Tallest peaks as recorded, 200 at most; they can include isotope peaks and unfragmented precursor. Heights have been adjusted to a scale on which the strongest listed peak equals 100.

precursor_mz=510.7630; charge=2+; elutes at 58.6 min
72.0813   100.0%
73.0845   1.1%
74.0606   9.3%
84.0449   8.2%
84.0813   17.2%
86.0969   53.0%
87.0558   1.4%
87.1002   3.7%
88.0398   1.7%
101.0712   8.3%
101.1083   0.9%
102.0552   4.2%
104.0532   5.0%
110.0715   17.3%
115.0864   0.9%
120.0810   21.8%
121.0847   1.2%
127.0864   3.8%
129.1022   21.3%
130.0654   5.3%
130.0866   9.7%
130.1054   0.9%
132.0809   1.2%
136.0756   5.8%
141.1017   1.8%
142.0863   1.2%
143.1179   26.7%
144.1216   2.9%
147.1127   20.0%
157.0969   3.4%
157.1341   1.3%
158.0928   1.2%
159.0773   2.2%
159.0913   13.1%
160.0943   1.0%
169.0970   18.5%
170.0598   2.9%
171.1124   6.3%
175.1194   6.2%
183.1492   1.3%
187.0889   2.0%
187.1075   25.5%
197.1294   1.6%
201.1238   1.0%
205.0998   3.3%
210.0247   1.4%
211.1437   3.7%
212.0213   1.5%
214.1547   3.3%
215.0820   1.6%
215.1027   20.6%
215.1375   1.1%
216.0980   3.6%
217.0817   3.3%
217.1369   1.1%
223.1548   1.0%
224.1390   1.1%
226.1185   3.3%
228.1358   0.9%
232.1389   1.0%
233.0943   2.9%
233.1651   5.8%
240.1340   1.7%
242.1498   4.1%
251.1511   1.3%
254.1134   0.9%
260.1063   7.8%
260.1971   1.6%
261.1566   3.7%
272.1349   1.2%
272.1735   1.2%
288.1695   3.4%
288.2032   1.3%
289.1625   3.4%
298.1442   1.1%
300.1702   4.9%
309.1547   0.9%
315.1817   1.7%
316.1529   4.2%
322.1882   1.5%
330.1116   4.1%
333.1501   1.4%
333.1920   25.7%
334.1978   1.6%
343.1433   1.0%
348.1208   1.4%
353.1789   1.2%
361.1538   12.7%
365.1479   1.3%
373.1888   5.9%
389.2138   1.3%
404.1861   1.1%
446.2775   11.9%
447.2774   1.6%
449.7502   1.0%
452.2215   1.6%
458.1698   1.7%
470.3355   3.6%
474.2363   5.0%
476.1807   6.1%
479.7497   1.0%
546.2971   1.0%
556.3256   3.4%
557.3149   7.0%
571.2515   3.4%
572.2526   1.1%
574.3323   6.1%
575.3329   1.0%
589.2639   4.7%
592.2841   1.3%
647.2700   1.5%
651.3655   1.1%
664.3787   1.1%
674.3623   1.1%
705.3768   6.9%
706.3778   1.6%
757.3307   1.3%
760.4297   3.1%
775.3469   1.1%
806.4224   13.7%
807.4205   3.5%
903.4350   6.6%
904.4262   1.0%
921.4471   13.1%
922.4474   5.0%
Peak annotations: 72.0813 immonium V, 86.0969 immonium L/I, 333.1920 y2, 187.1075 a2, 129.1022 y1-H2O, 215.1027 b2, 147.1127 y1, 84.0813 immonium K-NH3, 806.4224 y6, 921.4471 y7, 159.0913 immonium W, 361.1538 int(TMQ), 446.2775 y3, 130.0866 y1-NH3, 74.0606 immonium T, 101.0712 immonium Q, 84.0449 immonium Q-NH3, 260.1063 int(MQ), 557.3149 y4-NH3, 705.3768 y5, 903.4350 y7-H2O, 574.3323 y4, 476.1807 int(DTMQ), 373.1888 int(MQL), 474.2363 int(TMQL), 104.0532 immonium M, 922.4474 y7 13C, 300.1702 int(LW), 316.1529 b3, 242.1498 int(QL), 330.1116 int(DTM-H2O), 87.1002 immonium L/I 13C, 807.4205 y6 13C, 556.3256 y4-H2O, 214.1547 int(QL-CO), 205.0998 int(TM-CO), 217.0817 int(DT), 233.0943 int(TM), 88.0398 immonium D, 315.1817 y2-H2O, 447.2774 y3 13C, 334.1978 y2 13C, 452.2215 y7-H2O++, 706.3778 y5 13C, 348.1208 int(DTM), 272.1735 int(LW-CO), 73.0845 immonium V 13C, 298.1442 b3-H2O, 904.4262 y7-NH3, 343.1433 int(TMQ-H2O), 160.0943 immonium W 13C, 575.3329 y4 13C, 130.1054 y1-H2O 13C, 101.1083 immonium K
Leading candidate: VDTMQLWK, probability 0.99
Calculated mass: 1019.5110 Da | Error: +0.4 ppm | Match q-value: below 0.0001 | Protein match: Lipoxygenase domain-containing protein (DPMN_013206, A0A9D4S276) | Residues: 15-22 | Species: Dreissena polymorpha | Order not shown by the fragments: none

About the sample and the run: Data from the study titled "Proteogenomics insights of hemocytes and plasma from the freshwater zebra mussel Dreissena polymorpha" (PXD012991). The sample is from Dreissena polymorpha. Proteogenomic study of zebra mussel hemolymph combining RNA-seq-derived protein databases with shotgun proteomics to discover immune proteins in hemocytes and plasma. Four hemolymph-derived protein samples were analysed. Digest: trypsin. Mass spectrometer: Q Exactive.